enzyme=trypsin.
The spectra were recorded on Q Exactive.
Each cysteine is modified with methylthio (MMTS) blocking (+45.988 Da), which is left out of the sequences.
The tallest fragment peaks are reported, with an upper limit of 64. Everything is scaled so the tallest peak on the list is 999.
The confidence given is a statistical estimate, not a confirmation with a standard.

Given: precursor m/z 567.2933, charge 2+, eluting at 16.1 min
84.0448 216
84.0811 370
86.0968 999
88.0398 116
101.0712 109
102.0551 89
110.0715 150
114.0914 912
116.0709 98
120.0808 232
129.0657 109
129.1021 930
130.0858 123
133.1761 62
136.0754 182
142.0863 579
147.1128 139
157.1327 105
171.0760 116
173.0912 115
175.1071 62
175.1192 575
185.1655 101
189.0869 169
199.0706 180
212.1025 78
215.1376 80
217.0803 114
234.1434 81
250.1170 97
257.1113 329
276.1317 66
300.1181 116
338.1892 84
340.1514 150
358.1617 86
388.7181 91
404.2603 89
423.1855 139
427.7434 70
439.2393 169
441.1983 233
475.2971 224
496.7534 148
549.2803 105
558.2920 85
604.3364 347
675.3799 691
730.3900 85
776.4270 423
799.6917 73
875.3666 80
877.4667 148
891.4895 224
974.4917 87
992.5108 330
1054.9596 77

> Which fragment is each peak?
  84.0448 E-H2O immonium
  84.0811 K-NH3 immonium
  88.0398 D immonium
  102.0551 E immonium
  114.0914 a(1)
  142.0863 b(1)
  173.0912 int. TA
  175.1192 y(1)
  189.0869 int. DT-CO
  199.0706 int. DT-H2O
  217.0803 int. DT
  257.1113 b(2)
  338.1892 y(6)^2
  340.1514 b(3)-H2O
  358.1617 b(3)
  388.7181 y(7)^2
  404.2603 y(3)
  439.2393 y(8)^2
  441.1983 b(4)-H2O
  475.2971 y(4)
  496.7534 y(9)^2
  558.2920 precursor-H2O^2
  604.3364 y(5)
  675.3799 y(6)
  776.4270 y(7)
  877.4667 y(8)
  974.4917 y(9)-H2O
  992.5108 y(9)

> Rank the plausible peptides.
(+42.01)-VDTTAEATKR, probability 99%

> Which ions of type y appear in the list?
y1, y3, y4, y5, y6, y7, y8 and y9.

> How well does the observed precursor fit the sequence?
-0.3 ppm, based on a calculated m/z of 567.2935.

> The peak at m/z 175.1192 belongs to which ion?
m/z 175.1192, ion y(1), the last residue (R), charge 1+.